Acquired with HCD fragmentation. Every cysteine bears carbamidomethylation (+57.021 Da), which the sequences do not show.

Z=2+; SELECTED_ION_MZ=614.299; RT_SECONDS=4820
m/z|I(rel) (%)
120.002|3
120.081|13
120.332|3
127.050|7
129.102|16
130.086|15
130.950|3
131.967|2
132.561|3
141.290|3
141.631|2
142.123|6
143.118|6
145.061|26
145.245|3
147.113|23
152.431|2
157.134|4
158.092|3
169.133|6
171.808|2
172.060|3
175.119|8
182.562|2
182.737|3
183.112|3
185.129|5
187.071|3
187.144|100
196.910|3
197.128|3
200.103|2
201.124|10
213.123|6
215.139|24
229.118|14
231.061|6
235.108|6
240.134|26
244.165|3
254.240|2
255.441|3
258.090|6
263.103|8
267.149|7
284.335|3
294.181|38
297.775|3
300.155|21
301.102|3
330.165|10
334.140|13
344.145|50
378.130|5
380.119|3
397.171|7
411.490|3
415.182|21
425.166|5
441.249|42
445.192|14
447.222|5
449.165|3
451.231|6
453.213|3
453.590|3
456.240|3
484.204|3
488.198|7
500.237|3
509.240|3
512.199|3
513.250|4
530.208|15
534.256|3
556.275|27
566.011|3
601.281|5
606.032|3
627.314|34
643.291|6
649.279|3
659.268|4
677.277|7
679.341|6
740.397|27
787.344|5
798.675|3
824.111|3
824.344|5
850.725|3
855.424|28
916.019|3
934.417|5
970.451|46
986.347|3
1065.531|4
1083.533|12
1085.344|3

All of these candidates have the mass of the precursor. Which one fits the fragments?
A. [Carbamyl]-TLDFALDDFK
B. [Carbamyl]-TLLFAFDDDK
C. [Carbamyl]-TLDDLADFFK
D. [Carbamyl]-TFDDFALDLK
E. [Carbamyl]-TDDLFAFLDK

[Carbamyl]-TLDDLADFFK (C). Count of matched b and y ions: 7 for A, 4 for B, 14 for C, 3 for D and 5 for E.

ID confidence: almost certain
Fragment assignments:
m/z 147.113: y1
m/z 294.181: y2
m/z 441.249: y3
m/z 556.275: y4
m/z 627.314: y5
m/z 740.397: y6
m/z 855.424: y7
m/z 970.451: y8
m/z 1083.533: y9
m/z 145.061: b1
m/z 488.198: b4
m/z 601.281: b5
m/z 787.344: b7
m/z 934.417: b8
m/z 129.102: y1-18
m/z 130.086: y1-17
m/z 1065.531: y9-18
m/z 240.134: b2-18
m/z 300.155: int. DLA
m/z 334.140: int. ADF
m/z 344.145: int. LDD
m/z 415.182: int. DDLA
m/z 447.222: int. LADF
m/z 120.081: imm. F